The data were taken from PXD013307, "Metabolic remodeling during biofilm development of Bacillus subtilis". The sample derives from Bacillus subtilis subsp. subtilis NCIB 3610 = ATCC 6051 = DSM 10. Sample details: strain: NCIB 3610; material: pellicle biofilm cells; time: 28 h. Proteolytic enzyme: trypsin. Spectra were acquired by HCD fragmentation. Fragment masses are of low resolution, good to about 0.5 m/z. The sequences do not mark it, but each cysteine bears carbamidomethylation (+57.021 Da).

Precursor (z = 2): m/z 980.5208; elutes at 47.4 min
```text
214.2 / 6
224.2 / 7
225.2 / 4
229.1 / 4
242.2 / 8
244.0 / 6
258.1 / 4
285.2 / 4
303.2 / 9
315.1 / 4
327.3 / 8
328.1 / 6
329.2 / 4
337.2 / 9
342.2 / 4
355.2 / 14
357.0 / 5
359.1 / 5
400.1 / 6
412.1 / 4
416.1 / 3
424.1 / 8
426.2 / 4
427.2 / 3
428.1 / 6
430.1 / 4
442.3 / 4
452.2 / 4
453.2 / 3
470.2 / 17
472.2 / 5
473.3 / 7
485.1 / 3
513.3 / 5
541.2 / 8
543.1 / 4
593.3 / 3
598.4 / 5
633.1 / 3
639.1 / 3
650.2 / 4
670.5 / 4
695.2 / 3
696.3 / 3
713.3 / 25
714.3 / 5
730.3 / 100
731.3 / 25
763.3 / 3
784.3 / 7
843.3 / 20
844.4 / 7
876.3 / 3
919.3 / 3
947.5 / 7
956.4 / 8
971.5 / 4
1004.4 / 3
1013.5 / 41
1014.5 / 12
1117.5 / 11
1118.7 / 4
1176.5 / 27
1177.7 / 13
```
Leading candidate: KIIDAGDAYGLIPCGLGAR (99%)
Chemical formula: C86H142N24O26S
Calculated mass: 1959.0248 Da
Explained intensity: 78%
Taxon: Bacillus subtilis
Neutral mass: 1959.027 Da
Stretches of unproven order: K1-I2, P13-C14, G17-R19
Fragment ions: 214.2 -> a2, 224.2 -> b2-H2O, 229.1 -> y2-NH3, 242.2 -> b2, 303.2 -> y3, 327.3 -> a3, 337.2 -> b3-H2O, 355.2 -> b3, 416.1 -> y4, 442.3 -> a4, 452.2 -> b4-H2O, 470.2 -> b4, 473.3 -> y5, 513.3 -> a5, 541.2 -> b5, 598.4 -> b6, 695.2 -> b7-H2O, 696.3 -> b7-NH3, 713.3 -> b7, 714.3 -> b7 isotope, 730.3 -> y7, 731.3 -> y7 isotope, 784.3 -> b8, 843.3 -> y8, 844.4 -> y8 isotope, 947.5 -> b9, 956.4 -> y9, 971.5 -> parent-H2O 2+, 1004.4 -> b10, 1013.5 -> y10, 1014.5 -> y10 isotope, 1117.5 -> b11, 1118.7 -> b11 isotope, 1176.5 -> y11, 1177.7 -> y11 isotope